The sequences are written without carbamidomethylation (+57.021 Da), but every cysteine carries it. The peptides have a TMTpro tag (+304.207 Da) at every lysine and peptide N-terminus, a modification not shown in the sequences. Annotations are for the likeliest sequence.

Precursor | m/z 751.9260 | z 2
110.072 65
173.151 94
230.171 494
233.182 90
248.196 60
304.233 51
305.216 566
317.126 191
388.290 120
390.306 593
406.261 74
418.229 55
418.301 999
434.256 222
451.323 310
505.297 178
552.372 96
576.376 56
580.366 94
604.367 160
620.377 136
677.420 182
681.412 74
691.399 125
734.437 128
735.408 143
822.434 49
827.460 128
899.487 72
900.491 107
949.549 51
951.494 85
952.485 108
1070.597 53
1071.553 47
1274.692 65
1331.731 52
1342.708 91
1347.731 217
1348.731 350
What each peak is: 451.32 (y1), 552.37 (y2), 681.41 (y3), 899.49 (y5), 434.26 (b1), 505.30 (b2), 604.37 (b3), 691.40 (b4), 822.43 (b5), 951.49 (b6), 406.26 (a1), 576.38 (a3), 305.22 (intact tag)
Proposed sequence: EAVSMETK
Confidence in the match: 99%
Modified residues: only the fixed ones
Molecular formula: C52[13C]14H113N11[15N]4O21S
Theoretical neutral mass: 1501.8307 Da
Precursor error: +4.5 ppm
Bond coverage: 7 of 7
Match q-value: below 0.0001
Source protein: ubiquitinyl hydrolase 1 (Usp31, E9Q6Y8)
Location: 345-352
Protein's organism: Mus musculus
Neutral mass: 1501.837 Da

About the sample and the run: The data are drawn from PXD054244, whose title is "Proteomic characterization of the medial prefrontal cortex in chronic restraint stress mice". The specimen is from Mus musculus. Sample details: material: medial prefrontal cortex. Proteins were subjected to digestion with trypsin. The instrument was Orbitrap Fusion Lumos.